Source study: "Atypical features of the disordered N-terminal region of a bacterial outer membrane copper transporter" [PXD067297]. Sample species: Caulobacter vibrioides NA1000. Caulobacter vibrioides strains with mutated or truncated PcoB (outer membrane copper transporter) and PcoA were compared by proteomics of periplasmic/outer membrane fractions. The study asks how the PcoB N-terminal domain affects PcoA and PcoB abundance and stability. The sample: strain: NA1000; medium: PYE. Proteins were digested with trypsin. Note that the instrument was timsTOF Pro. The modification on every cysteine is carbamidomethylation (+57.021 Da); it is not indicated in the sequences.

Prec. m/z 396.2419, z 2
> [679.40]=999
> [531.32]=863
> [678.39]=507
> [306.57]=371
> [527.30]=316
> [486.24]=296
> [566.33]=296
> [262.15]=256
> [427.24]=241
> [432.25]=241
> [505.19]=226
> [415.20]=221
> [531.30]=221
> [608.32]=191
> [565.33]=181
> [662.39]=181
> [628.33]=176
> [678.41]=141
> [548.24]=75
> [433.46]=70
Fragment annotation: [(262.15, "y(2) +SR"), (432.25, "y(4) +GL"), (531.32, "y(5) +V"), (678.39, "y(6) +F")]
Match: IFVGLSR
Probability correct: 0.99
Chemical formula: C37H62N10O9 | Calculated mass: 790.4701 Da | Error: -1.1 ppm | Matched intensity: 31% | Bond coverage: 4 of 6 | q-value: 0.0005 | From protein: Photosensory histidine protein kinase LovK (lovK, A0A0H3C379) | Position in protein: 300-306 | Protein's organism: Caulobacter vibrioides | Neutral mass: 790.469 Da | Order not shown by the fragments: G4-L5, S6-R7